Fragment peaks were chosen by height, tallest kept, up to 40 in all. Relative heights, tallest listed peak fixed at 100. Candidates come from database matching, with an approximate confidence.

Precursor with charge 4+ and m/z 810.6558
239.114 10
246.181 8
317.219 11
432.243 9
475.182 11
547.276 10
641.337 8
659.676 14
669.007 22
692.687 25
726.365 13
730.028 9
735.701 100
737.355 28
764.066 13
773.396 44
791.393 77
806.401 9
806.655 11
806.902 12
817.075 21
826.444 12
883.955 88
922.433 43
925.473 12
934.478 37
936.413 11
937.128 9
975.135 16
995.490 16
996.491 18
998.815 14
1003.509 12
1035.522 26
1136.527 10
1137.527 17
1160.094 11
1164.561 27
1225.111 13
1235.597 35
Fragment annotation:
* 246.18 = y2+
* 317.22 = y3+
* 432.24 = y4+
* 547.28 = y5+
* 791.39 = y7+
* 922.43 = y8+
* 1035.52 = y9+
* 1164.56 = y10+
* 1235.60 = y11+
* 737.36 = y13++
* 995.49 = y26+++
* 826.44 = b14++
* 883.96 = b15++
* 934.48 = b16++
* 669.01 = b17+++
* 692.69 = b18+++
* 735.70 = b19+++
* 773.40 = b20+++
* 1225.11 = b21++
* 817.08 = b21+++
* 975.14 = b25+++
* 998.82 = b26+++
* 925.47 = b16-H2O++
* 806.40 = precursor-NH3++++
* 239.11 = TH internal
* 475.18 = PFDD internal
* 806.66 = precursor-NH3++++ M+1
* 806.90 = precursor-NH3++++ M+2
Call: RVEEIVNAEILRNDDTHAEIMPFDDAVK (0.90)
Elemental formula: C139H223N39O48S | Matched intensity: 84% | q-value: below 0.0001 | Neutral mass: 3238.594 Da | Residues the ladder does not order: R1-V2, E3-D14, P22-F23, V27-K28

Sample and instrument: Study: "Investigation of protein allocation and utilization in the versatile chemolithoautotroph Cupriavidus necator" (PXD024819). The sample comes from Cupriavidus necator H16. Sample conditions: strain: H16 (DSM 428); genome: GCA_000009285.2; material: whole cells; setting: chemostat steady state; medium: minimal medium, ammonium limitation (fructose carbon source); dilution rate: 0.20 per hour. The proteins underwent trypsin digestion. MS2 spectra: HCD, acquired on Q Exactive HF.